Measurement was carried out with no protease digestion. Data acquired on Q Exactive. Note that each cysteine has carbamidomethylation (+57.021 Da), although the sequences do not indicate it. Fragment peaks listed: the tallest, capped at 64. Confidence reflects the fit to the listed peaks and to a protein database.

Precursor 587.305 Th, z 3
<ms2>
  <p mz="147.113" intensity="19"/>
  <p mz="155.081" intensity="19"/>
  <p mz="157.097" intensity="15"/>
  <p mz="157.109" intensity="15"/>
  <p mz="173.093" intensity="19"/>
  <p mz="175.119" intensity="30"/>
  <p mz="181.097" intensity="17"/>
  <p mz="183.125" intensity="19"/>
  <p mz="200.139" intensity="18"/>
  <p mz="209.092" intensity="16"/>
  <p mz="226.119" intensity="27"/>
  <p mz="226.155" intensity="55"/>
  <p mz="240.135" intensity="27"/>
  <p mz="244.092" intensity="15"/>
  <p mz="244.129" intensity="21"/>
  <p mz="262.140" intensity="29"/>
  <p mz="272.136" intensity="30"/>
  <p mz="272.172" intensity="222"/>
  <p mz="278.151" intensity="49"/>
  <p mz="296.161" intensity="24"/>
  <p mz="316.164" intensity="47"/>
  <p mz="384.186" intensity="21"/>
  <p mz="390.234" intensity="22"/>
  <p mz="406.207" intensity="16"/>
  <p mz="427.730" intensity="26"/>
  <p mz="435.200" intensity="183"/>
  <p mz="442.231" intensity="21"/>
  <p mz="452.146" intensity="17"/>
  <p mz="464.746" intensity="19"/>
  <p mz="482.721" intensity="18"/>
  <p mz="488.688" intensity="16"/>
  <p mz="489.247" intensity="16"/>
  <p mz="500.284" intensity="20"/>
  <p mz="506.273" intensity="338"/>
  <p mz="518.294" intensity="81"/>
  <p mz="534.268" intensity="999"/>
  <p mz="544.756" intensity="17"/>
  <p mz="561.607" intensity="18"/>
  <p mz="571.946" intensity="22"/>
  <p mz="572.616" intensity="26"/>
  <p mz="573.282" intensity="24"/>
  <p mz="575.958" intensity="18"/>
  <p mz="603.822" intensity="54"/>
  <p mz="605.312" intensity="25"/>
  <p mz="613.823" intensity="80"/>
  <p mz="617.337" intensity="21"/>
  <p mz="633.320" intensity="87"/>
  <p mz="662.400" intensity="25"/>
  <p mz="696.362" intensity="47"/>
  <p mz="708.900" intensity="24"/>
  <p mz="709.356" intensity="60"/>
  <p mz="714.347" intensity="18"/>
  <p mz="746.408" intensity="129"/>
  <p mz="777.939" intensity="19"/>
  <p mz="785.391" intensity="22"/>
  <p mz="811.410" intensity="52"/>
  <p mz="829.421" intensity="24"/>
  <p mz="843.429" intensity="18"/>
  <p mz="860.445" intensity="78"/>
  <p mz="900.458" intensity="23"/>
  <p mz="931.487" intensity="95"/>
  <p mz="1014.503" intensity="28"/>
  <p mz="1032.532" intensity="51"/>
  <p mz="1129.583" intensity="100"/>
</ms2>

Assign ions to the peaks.
534.27 -> b4+; 506.27 -> a4+; 435.20 -> b3+; 746.41 -> y6+; 1129.58 -> y10+; 931.49 -> y8+; 633.32 -> y5+; 518.29 -> y4+; 613.82 -> y11++; 860.45 -> y7+; 811.41 -> b7-H2O+; 1032.53 -> y9+; 278.15 -> int PPT-H2O; 316.16 -> b5++; 272.14 -> b2+; 262.14 -> y2+; 1014.50 -> b9+; 605.31 -> y11-NH3++; 829.42 -> b7+; 296.16 -> int PPT; 900.46 -> b8+; 390.23 -> y3+; 384.19 -> int PTAN; 244.13 -> y2-H2O+; 500.28 -> y4-H2O+; 147.11 -> y1+; 155.08 -> int TA-H2O; 173.09 -> int TA; 843.43 -> y7-NH3+; 406.21 -> b7-H2O++; 244.09 -> int DQ

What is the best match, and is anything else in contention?
RDYVPPTANLDQKDK 99%

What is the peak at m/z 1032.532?
The ion y9+ accounts for m/z 1032.532: the last 9 residues (TANLDQKDK), charge 1+.

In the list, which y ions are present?
y1, y2, y3, y4, y5, y6, y7, y8, y9, y10 and y11.